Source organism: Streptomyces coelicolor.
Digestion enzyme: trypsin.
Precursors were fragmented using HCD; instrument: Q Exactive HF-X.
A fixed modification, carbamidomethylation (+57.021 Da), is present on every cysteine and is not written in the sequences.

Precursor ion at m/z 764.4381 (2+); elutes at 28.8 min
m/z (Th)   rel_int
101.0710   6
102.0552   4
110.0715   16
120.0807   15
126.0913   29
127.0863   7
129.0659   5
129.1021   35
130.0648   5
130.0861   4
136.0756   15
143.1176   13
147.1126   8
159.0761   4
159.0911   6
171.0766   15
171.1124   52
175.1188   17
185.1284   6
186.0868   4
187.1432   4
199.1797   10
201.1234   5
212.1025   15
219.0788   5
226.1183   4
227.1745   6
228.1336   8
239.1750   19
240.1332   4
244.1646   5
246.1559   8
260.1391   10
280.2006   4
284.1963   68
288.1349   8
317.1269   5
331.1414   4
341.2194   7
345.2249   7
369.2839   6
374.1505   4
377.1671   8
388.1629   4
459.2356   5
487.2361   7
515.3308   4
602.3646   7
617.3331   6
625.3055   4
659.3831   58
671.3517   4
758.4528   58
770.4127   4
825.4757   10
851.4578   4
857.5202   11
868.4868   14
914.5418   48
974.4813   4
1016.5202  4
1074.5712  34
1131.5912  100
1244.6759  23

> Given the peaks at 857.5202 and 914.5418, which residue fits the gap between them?
Measured gap 57.0216 versus residue mass 57.0215: a match to glycine (G).

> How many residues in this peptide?
It contains 15 residues.

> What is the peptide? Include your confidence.
VALLGCGVVGSK[+42.0106]VAR
Conf.: very high
Could also be: n/a

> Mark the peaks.
imm. K(ac)-17 at 126.0913, a2 at 143.1176, b2 at 171.1124, y1 at 175.1188, int(AL) at 185.1284, int(LL-28) at 199.1797, int(LL) at 227.1745, y2 at 246.1559, b3 at 284.1963, int(CGV) at 317.1269, int(LGC) at 331.1414, int(K[+42.0106]VA) at 341.2194, y3 at 345.2249, int(GCGV) at 374.1505, int(LGCG) at 388.1629, y4 at 515.3308, y5 at 602.3646, y6 at 659.3831, b7 at 671.3517, y7 at 758.4528, y8 at 857.5202, y9 at 914.5418, y10 at 1074.5712, y11 at 1131.5912, y12 at 1244.6759